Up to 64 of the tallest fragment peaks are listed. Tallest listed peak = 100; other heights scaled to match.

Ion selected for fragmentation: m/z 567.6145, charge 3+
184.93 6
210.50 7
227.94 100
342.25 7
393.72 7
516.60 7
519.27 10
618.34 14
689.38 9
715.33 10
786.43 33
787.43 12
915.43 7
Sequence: AGDKDDIAEPAVC[Carbamidomethyl]ALR
Posterior probability: 0.90
Elemental formula: C70H117N21O26S
Intensity explained: 36%
Backbone bonds with an ion: 5 of 15
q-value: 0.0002
Residues whose order the peaks leave open: A1-I7, A8-E9, C13-R16
Fragment matches:
786.43 → y7
618.34 → y5
519.27 → y4
715.33 → b7
689.38 → y6
393.72 → y7++

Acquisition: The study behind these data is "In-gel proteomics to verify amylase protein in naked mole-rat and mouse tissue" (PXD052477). The study covers Mus musculus and Heterocephalus glaber. Recorded for this sample: extract: in-gel tryptic digest. Digest: trypsin. MS instrument: Orbitrap Exploris 480 | fragmentation: HCD.